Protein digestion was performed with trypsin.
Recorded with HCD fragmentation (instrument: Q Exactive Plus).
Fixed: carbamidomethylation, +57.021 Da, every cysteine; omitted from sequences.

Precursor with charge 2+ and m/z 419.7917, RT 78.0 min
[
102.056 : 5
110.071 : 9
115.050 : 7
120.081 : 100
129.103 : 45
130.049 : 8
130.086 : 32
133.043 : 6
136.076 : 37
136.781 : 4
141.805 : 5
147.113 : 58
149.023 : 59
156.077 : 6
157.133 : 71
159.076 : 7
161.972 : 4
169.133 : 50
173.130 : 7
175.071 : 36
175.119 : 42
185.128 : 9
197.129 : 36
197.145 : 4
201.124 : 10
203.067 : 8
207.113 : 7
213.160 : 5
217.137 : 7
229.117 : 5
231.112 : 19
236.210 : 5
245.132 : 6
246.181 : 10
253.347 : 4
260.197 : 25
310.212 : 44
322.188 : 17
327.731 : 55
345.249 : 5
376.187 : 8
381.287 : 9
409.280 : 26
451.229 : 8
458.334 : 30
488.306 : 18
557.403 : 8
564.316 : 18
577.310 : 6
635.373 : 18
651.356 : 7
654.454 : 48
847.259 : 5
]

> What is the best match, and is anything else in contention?
1) ALPVLVVK: high, 99%

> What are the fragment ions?
y1-H2O	129.103
y1-NH3	130.086
y1	147.113
a2	157.133
b2	185.128
y2	246.181
int(LPV)	310.212
y6^2	327.731
y3	345.249
int(PVLV)	409.280
y4	458.334
y5	557.403
y6	654.454

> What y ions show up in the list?
y1, y2, y3, y4, y5 and y6.